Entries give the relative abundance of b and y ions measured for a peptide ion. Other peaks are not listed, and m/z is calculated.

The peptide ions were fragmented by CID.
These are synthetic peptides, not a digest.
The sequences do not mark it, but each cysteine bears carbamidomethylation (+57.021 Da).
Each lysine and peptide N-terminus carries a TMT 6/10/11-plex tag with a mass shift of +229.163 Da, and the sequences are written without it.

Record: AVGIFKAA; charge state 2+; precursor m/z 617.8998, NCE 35
301.207; 480 = b1+
333.213; 40 = y4++
400.276; 360 = b2+
457.297; 280 = b3+
518.350; 200 = y3+
537.857; 1000 = b6++
570.381; 340 = b4+
573.376; 830 = b7++
665.418; 470 = y4+
717.450; 170 = b5+
778.502; 120 = y5+
835.524; 720 = y6+
934.592; 490 = y7+

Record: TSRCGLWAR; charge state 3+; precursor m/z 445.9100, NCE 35
175.119; 279 = y1+
216.621; 15 = y3++
246.156; 103 = y2+
273.163; 59 = y4++
287.679; 338 = b3++
331.218; 103 = b1+
367.694; 103 = b4++
381.689; 103 = y6++
396.205; 147 = b5++
418.250; 177 = b2+
432.235; 691 = y3+
452.747; 103 = b6++
459.740; 44 = y7++
503.256; 177 = y8++
545.319; 162 = y4+
545.787; 882 = b7++
574.351; 59 = b3+
581.305; 1000 = b8++
602.341; 250 = y5+
734.382; 29 = b4+
762.372; 118 = y6+
904.487; 29 = b6+

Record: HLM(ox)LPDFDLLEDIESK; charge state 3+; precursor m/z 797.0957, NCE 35
376.276; 271 = y1+
463.308; 417 = y2+
475.256; 135 = y6++
476.760; 83 = b6++
531.798; 10 = y7++
588.340; 10 = y8++
592.350; 625 = y3+
607.807; 146 = b8++
627.349; 21 = b3+
645.853; 21 = y9++
664.350; 354 = b9++
705.434; 146 = y4+
719.387; 62 = y10++
720.892; 198 = b10++
740.433; 62 = b4+
776.901; 31 = y11++
785.413; 354 = b11++
820.461; 219 = y5+
825.427; 42 = y12++
842.926; 865 = b12++
881.969; 10 = y13++
899.468; 750 = b13++
949.504; 302 = y6+
952.512; 31 = b6+
955.487; 10 = y14++
963.990; 1000 = b14++
1007.506; 615 = b15++
1062.588; 62 = y7+
1099.581; 10 = b7+
1214.608; 21 = b8+
1290.699; 10 = y9+
1327.692; 31 = b9+
1437.767; 31 = y10+
1440.776; 10 = b10+

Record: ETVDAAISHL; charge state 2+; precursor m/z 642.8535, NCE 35
269.161; 290 = y2+
356.193; 350 = y3+
359.213; 40 = b1+
460.260; 20 = b2+
469.277; 90 = y4+
540.314; 40 = y5+
559.329; 70 = b3+
577.306; 660 = b9++
611.351; 360 = y6+
674.356; 650 = b4+
726.378; 20 = y7+
745.393; 230 = b5+
816.430; 750 = b6+
825.446; 10 = y8+
926.494; 40 = y9+
929.514; 1000 = b7+
1016.546; 860 = b8+